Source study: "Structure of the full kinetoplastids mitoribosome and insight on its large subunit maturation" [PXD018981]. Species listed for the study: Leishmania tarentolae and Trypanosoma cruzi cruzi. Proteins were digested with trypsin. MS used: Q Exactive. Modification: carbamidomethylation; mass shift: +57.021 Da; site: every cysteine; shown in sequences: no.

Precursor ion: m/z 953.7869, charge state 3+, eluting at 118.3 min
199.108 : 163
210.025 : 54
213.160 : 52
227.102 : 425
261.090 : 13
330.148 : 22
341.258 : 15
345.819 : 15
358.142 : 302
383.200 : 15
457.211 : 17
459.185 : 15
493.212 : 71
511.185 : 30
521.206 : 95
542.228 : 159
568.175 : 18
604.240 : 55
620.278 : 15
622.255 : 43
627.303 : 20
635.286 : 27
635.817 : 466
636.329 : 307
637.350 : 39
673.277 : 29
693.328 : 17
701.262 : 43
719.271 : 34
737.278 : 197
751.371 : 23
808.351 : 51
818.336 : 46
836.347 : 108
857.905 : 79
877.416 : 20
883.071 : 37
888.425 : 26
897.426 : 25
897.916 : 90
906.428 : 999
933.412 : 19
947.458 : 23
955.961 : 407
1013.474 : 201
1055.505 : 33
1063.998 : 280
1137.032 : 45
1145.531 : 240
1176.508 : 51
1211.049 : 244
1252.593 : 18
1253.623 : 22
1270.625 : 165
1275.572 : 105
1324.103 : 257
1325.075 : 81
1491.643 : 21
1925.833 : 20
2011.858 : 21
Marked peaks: 751.371: y6, 888.425: y7 +H, 1270.625: y10 +PER, 635.817: y10(2+), 693.328: y11(2+) +D, 857.905: y14(2+) +PMT, 906.428: y15(2+) +P, 955.961: y16(2+) +V, 1013.474: y17(2+) +D, 1063.998: y18(2+) +T, 1145.531: y19(2+) +Y, 1211.049: y20(2+) +M, 1275.572: y21(2+) +E, 1324.103: y22(2+) +P, 883.071: y22(3+), 213.160: b2 +VI, 627.303: y10-NH3(2+), 897.426: y15-H2O(2+), 897.916: y15-NH3(2+), 199.108: internal-PE-CO, 227.102: internal-PE, 261.090: internal-EM, 330.148: internal-PMT, 358.142: internal-PEM, 383.200: internal-PER, 511.185: internal-MYTD, 521.206: internal-PEMY, 542.228: internal-PPMTD, 622.255: internal-PEMYT, 635.286: internal-PERHD, 737.278: internal-PEMYTD
Hits:
1. VIPEMYTDVPPMTDPERHDFSNIR, probability 0.99
Modifications: none
Monoisotopic mass: 2858.3368 Da
Cleavages seen: 13 of 23
Order not shown by the fragments: V1-I2, P11-T13, P15-R17, D19-R24